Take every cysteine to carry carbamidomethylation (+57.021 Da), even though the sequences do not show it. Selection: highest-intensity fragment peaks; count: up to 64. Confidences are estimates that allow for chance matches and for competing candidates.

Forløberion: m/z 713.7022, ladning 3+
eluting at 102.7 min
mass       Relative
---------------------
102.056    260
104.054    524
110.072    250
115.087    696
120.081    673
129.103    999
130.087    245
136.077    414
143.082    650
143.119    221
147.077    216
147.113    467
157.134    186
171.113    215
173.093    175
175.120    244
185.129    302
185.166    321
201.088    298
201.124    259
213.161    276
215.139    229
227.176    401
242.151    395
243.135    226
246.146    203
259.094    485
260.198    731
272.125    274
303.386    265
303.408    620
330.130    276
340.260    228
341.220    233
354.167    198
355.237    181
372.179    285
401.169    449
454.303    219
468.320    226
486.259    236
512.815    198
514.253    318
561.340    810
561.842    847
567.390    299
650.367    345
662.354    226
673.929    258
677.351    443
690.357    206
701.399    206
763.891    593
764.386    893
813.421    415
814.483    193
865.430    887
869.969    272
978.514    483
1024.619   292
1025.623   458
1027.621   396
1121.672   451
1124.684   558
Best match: AAEELVFGTDKITSGASSDLK (secure)
Chemical formula: C92H151N23O35
Theoretical neutral mass: 2138.0743 Da
Share of listed intensity explained: 45%
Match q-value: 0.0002
Measured neutral mass: 2138.085 Da
Peak identities: Imm-E = 102.056, a2 = 115.087, Imm-F = 120.081, y1-H2O = 129.103, y1-NH3 = 130.087, b2 = 143.082, y1 = 147.113, y2 = 260.198, b3 = 272.125, internal AEE = 330.130, internal EEL-H2O = 354.167, internal EEL = 372.179, b4 = 401.169, a5 = 486.259, b5 = 514.253, y7 = 677.351, y14++ = 690.357, y15++ = 763.891, y8 = 764.386, y16++ = 813.421, y9 = 865.430, y17++ = 869.969, y10 = 978.514

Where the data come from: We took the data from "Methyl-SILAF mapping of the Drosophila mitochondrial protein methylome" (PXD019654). Organism of origin: Drosophila melanogaster. The proteins had been digested by trypsin. Fragmented using HCD.